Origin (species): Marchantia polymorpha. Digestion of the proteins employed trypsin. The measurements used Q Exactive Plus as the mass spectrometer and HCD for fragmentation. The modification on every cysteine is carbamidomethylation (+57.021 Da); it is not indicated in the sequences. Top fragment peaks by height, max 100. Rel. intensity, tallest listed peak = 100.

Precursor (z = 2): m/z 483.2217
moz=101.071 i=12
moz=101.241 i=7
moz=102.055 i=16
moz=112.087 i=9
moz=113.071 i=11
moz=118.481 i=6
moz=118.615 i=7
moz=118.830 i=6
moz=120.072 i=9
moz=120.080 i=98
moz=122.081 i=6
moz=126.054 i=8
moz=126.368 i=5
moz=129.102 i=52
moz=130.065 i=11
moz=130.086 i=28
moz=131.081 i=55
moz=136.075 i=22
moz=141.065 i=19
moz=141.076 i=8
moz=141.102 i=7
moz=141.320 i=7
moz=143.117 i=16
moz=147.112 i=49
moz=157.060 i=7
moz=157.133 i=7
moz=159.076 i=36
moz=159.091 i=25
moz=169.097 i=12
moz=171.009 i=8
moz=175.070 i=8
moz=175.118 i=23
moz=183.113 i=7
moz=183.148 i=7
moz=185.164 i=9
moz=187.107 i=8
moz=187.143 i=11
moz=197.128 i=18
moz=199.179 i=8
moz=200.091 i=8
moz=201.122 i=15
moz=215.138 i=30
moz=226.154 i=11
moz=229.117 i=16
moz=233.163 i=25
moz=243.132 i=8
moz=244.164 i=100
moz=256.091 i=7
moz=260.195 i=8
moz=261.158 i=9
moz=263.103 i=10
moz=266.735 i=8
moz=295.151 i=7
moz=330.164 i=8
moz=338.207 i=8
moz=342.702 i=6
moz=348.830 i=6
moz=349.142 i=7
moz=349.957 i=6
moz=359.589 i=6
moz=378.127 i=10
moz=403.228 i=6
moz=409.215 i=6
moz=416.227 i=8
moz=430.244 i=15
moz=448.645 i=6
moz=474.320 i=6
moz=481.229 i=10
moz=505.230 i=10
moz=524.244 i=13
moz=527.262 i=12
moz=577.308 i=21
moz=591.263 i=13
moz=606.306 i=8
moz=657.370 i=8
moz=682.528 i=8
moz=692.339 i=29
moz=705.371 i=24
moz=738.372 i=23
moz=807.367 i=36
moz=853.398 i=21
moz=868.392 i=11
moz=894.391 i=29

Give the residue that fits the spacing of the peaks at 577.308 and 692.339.
The residue mass of aspartate (D) is 115.027, which matches the gap of 115.031.

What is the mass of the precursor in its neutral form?
The m/z less the proton mass (1.00728), all multiplied by 2, is 964.429 Da.

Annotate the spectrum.
| m/z | ion |
|---|---|
| 147.112 | y1+ |
| 244.164 | y2+ |
| 430.244 | y3+ |
| 577.308 | y4+ |
| 692.339 | y5+ |
| 807.367 | y6+ |
| 894.391 | y7+ |
| 159.076 | b2+ |
| 129.102 | y1-H2O+ |
| 130.086 | y1-NH3+ |
| 226.154 | y2-H2O+ |
| 141.065 | b2-H2O+ |
| 256.091 | b3-H2O+ |
| 131.081 | a2+ |
| 263.103 | internal-DF |
| 378.127 | internal-DDF |
| 120.080 | F immonium |
| 159.091 | W immonium |

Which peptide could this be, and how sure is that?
{"ASDDFWPK": 0.99}
Looks chimeric with: IDTLDFSR, charge 2, m/z 483.75; its peaks: y1+ 175.118, b2+ 229.117, b3+ 330.164, y3+ 409.215, y4+ 524.244, y6+ 738.372, y7+ 853.398